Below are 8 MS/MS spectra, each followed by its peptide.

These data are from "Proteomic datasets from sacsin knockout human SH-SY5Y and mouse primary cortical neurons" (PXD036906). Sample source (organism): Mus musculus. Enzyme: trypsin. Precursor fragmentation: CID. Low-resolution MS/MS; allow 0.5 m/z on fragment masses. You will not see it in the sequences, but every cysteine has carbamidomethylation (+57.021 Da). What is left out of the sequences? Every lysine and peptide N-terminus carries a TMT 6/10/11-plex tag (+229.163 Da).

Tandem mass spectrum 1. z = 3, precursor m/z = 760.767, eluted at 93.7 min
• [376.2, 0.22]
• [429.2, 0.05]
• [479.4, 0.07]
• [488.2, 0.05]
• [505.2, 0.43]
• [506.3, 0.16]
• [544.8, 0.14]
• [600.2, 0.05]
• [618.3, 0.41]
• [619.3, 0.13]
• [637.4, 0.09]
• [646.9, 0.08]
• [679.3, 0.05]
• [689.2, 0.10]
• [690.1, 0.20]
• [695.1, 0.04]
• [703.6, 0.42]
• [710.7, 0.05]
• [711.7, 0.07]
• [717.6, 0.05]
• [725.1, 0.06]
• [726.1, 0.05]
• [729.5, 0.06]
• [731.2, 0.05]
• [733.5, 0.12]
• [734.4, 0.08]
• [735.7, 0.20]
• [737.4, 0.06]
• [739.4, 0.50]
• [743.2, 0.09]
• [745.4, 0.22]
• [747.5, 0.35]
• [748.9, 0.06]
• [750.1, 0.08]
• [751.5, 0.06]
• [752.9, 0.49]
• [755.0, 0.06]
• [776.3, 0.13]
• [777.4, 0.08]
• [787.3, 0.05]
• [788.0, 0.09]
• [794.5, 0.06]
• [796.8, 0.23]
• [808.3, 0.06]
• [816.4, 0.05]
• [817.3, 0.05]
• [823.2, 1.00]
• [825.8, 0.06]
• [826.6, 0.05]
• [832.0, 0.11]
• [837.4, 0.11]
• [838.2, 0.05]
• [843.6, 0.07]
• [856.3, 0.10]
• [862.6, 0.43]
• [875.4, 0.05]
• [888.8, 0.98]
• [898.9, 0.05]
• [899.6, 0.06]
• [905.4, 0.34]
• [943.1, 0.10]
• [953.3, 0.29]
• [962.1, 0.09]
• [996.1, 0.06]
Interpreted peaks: y1 +K 376.2 | y2 +E 505.2 | y3 +I 618.3 | y4 +A 689.2 | y5 +S 776.3 | y6 +V 875.4 | y17^2+ 962.1 | b2 +QA 429.2 | b6 837.4 | b11^2+ 646.9 | b12^2+ +L 703.6 | b13^2+ +V 752.9 | b14^2+ +S 796.8 | b15^2+ +A 832.0 | b16^2+ +I 888.8 | y2-NH3 488.2 | b9-H2O^2+ 544.8 | y2 isotope 506.3 | y3 isotope 619.3 | y5 isotope 777.4 | b6 isotope 838.2
Suggested sequence: QAPPDVPTAADLVSAIEK
Est. probability: 0.90
Other possibilities: none found
Organism: Mus musculus

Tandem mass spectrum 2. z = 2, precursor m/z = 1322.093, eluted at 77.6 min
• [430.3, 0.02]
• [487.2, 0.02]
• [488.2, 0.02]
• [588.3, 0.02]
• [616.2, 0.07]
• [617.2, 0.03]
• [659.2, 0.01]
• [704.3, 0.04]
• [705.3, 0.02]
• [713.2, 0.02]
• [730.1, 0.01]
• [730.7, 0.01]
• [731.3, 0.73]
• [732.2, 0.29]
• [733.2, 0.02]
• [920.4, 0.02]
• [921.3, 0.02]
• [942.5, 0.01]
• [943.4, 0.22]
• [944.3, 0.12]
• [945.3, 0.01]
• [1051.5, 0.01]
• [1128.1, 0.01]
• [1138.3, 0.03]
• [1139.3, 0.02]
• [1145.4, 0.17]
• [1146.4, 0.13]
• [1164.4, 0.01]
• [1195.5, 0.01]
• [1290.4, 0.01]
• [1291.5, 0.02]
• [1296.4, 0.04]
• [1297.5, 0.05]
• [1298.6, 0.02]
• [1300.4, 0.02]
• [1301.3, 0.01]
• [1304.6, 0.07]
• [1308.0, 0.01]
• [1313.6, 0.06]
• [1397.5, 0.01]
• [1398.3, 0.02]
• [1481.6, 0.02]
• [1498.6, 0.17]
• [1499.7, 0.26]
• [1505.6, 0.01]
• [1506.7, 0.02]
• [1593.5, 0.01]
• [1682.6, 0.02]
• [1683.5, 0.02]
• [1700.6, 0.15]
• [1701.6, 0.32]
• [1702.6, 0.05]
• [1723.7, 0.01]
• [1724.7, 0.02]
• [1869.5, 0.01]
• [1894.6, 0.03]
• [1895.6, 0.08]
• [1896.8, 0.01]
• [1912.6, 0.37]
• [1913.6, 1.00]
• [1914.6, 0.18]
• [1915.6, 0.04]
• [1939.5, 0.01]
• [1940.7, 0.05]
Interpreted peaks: y4 488.2 | y5 +E 617.2 | y6 +S 704.3 | y10 1138.3 | y12 +GT 1296.4 | y14 +TT 1498.6 | y16 +SD 1700.6 | y18 +PD 1912.6 | b3 +SLG 487.2 | b4 +E 616.2 | b5 +D 731.3 | b7 +PD 943.4 | b9 +SD 1145.4 | b13 1505.6 | y16-NH3 1683.5 | y18-H2O 1894.6 | y18-NH3 1895.6 | b5-H2O 713.2 | a4 588.3 | y6 isotope 705.3 | b5 isotope 732.2 | b7 isotope 944.3 | y10 isotope 1139.3 | b9 isotope 1146.4 | y18-NH3 isotope 1896.8
Suggested sequence: SLGEDPDSDTTGTSMSESEELAR
Est. probability: 0.99
Other possibilities: none found
Organism: Mus musculus

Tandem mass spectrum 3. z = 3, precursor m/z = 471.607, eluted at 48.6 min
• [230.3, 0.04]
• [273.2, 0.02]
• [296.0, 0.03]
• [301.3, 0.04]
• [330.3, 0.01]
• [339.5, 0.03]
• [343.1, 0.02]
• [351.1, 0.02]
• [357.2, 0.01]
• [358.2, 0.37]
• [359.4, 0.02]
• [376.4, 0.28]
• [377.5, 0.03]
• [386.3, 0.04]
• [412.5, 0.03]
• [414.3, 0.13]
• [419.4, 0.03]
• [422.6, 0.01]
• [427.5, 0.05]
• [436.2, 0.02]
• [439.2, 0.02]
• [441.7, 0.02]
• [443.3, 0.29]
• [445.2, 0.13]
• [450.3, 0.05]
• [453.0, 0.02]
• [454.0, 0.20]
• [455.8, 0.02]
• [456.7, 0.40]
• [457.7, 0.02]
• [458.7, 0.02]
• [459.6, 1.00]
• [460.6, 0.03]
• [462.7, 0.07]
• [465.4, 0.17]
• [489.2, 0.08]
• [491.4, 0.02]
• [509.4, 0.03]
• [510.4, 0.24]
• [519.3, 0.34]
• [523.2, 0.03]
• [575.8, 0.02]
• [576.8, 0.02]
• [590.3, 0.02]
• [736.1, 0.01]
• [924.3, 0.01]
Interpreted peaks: y1 +K 376.4 | y2 +L 489.2 | y3^2+ +T 296.0 | y4^2+ +S 339.5 | b6^2+ 462.7 | b7^2+ +L 519.3 | y1-H2O 358.2 | b6-H2O^2+ 454.0 | b7-H2O^2+ 510.4 | y1-H2O isotope 359.4 | y1 isotope 377.5
Suggested sequence: EETFSTLK
Est. probability: 0.90
Other possibilities: none found
Organism: Mus musculus

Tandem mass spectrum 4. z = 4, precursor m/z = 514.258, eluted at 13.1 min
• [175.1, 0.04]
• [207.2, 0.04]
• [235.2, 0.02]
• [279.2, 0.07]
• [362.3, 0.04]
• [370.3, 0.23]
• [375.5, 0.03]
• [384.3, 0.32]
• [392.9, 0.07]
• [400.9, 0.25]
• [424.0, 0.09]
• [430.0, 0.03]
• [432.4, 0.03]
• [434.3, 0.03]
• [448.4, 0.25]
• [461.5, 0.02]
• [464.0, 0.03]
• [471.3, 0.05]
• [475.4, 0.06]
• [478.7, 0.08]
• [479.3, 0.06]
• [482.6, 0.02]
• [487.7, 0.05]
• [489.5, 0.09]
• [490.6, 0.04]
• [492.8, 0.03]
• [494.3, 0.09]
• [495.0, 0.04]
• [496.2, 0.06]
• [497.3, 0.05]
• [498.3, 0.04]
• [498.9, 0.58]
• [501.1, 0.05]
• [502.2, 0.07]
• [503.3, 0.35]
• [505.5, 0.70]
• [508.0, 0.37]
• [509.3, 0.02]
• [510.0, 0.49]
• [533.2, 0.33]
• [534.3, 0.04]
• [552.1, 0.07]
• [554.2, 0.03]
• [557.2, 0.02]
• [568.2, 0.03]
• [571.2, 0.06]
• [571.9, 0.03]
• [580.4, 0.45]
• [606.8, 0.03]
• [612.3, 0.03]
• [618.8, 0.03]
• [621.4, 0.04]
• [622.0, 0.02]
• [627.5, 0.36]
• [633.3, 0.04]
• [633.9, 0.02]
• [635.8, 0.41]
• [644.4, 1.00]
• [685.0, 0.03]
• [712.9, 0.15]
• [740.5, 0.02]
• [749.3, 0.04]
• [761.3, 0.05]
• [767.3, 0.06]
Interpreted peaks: y1 +R 175.1 | y4 +RPE 557.2 | y9^2+ 580.4 | y10^2+ +Q 644.4 | y11^2+ +H 712.9 | y12^3+ +P 508.0 | b3 +TTT 533.2 | b5 +PH 767.3 | b5^2+ 384.3 | b6^2+ +Q 448.4 | y10-H2O^3+ 424.0 | y3 or y6^2+ 400.9 | b14^3+ or b9^2+ 627.5 | parent-H2O^4+ 510.0 | b3 isotope 534.3
Suggested sequence: TTTPHQETENERPER
Est. probability: 0.99
Other possibilities: none found
Organism: Mus musculus

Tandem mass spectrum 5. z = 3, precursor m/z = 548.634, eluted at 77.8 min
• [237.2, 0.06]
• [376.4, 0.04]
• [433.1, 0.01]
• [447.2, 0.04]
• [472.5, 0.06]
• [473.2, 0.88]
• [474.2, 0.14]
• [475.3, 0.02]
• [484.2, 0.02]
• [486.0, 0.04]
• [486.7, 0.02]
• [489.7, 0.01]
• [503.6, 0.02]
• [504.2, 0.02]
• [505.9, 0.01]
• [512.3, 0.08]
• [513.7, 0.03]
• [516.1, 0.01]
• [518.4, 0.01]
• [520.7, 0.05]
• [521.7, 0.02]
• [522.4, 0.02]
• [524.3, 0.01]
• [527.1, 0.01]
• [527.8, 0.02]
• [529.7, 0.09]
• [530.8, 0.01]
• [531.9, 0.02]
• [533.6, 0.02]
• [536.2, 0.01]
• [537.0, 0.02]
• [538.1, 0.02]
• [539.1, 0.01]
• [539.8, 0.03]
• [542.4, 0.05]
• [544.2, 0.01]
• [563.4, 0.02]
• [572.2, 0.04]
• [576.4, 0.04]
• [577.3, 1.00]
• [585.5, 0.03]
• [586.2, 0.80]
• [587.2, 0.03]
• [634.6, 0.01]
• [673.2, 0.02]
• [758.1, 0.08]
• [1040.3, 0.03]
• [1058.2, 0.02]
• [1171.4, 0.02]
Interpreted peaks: y1 +K 376.4 | y2 +P 473.2 | y2^2+ 237.2 | b7^2+ 529.7 | b8 +L 1171.4 | b7-H2O 1040.3 | b7-H2O^2+ 520.7 | b8-H2O^2+ 577.3 | y3 or b8^2+ 586.2 | y2 isotope 474.2
Suggested sequence: YSAPYCSLPK
Est. probability: 0.90
Other possibilities: none found
Organism: Mus musculus

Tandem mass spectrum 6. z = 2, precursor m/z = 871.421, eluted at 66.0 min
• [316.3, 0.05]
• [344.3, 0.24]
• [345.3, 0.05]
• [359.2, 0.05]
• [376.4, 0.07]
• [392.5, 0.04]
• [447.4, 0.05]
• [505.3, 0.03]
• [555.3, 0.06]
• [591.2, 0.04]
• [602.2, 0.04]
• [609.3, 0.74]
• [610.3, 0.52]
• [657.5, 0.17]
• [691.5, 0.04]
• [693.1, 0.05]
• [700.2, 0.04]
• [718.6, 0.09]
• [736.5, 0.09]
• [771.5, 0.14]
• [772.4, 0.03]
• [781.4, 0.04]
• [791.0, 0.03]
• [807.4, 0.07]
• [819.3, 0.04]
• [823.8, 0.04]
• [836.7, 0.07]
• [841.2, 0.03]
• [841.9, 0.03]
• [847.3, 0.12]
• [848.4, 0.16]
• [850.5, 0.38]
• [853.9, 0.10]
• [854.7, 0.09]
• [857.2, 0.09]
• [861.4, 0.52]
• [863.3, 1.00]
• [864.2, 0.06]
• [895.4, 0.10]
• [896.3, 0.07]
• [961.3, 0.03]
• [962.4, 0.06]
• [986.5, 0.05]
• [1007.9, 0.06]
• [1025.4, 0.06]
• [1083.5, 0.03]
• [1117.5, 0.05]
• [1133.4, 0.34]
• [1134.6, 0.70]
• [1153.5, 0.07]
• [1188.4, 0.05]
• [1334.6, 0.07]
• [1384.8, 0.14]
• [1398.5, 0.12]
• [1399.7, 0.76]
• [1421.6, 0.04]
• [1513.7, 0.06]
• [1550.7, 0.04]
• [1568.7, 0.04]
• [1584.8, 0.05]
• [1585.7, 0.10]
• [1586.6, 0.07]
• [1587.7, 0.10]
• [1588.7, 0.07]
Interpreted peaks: y5 609.3 | y7 +GD 781.4 | y8 +N 895.4 | y12 1398.5 | b1 +N 344.3 | b3 +PN 555.3 | b4 +Y 718.6 | b5 +E 847.3 | b6 +N 961.3 | b8 +GD 1133.4 | y4-NH3 505.3 | y5-H2O 591.2 | b4-H2O 700.2 | b12-NH3 1550.7 | a1 316.3 | a5 819.3 | parent-NH3^2+ 863.3
Suggested sequence: NPNYENGDSLSFR
Est. probability: 0.99
Other possibilities: none found
Organism: Mus musculus

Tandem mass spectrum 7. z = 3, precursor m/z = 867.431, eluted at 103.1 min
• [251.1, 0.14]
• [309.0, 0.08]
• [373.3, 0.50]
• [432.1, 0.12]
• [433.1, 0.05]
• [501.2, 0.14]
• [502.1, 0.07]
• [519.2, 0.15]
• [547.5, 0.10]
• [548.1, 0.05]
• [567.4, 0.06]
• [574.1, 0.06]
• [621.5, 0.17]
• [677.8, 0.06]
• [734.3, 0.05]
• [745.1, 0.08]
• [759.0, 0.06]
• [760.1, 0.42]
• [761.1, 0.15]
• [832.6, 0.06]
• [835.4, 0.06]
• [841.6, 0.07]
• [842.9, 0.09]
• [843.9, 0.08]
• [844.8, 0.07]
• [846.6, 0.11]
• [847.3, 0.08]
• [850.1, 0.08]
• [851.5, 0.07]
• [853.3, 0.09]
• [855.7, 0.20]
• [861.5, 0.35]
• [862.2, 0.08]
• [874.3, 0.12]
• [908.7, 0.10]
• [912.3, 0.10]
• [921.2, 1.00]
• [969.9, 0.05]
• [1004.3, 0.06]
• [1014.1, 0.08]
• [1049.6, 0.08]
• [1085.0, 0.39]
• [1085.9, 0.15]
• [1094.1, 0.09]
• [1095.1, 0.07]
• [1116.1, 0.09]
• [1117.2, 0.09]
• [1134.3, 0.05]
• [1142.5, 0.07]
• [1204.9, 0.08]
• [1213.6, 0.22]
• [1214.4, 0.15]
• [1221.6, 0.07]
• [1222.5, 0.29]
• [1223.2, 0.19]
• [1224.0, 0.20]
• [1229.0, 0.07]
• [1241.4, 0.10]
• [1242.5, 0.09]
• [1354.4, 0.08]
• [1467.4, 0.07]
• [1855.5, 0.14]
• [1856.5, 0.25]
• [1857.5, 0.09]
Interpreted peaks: y4 501.2 | y4^2+ 251.1 | y5^2+ +D 309.0 | y6^2+ +E 373.3 | y10^2+ 567.4 | y16^2+ 921.2 | y18^2+ +AD 1014.1 | y19^2+ +A 1049.6 | y20^2+ +A 1085.0 | y21^2+ +D 1142.5 | b2 +SD 432.1 | b4 +AA 574.1 | b6 +AD 760.1 | b7 +N 874.3 | b8^2+ +Y 519.2 | b9 +G 1094.1 | b10 +F 1241.4 | b11 +L 1354.4 | b11^2+ 677.8 | b12 +L 1467.4 | b12^2+ 734.3 | b21^2+ 1213.6 | y16-NH3^2+ or y16-H2O^2+ 912.3 | b21-NH3^2+ or b21-H2O^2+ 1204.9 | parent-H2O^3+ 861.5 | b6 isotope 761.1 | b9 isotope 1095.1 | b10 isotope 1242.5
Suggested sequence: SDAAADNYGFLLSSVDEDGIRR
Est. probability: 0.99
Other possibilities: none found
Organism: Mus musculus

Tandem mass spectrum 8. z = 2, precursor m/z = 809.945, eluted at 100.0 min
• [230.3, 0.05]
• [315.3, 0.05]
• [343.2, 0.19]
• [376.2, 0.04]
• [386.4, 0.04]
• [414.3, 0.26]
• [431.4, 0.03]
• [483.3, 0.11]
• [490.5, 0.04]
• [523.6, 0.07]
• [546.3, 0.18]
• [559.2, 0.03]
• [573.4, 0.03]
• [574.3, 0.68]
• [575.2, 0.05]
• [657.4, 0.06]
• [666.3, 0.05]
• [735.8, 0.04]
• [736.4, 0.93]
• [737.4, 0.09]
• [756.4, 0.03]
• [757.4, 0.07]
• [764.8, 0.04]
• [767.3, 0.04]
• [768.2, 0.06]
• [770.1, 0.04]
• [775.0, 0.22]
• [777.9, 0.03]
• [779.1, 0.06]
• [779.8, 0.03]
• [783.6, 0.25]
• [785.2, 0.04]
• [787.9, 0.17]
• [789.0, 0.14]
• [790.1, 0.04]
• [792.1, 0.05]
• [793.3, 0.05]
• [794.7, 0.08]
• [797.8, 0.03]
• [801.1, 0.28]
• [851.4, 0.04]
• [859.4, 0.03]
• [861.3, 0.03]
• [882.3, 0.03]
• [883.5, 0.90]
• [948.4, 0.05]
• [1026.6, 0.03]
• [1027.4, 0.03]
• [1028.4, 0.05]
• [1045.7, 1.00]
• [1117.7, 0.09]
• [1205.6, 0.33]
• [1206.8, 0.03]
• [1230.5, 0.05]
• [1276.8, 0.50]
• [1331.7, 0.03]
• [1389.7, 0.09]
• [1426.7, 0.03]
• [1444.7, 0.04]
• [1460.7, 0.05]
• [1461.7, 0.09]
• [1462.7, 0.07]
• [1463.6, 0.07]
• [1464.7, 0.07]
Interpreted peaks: y5 573.4 | y6 +Y 736.4 | y7 +D 851.4 | y8 +P 948.4 | y9 +P 1045.7 | y10 +C 1205.6 | y11 +A 1276.8 | b1 +L 343.2 | b2 +A 414.3 | b3 +C 574.3 | b6 +PPD 883.5 | b8 +YA 1117.7 | b9 +L 1230.5 | b10 +T 1331.7 | b11 +L 1444.7 | b11-H2O 1426.7 | a1 315.3 | a2 386.4 | a3 546.3 | parent-H2O^2+ 801.1 | b3 isotope 575.2 | y6 isotope 737.4 | y10 isotope 1206.8
Suggested sequence: LACPPDYALTLR
Est. probability: 0.99
Other possibilities: none found
Organism: Mus musculus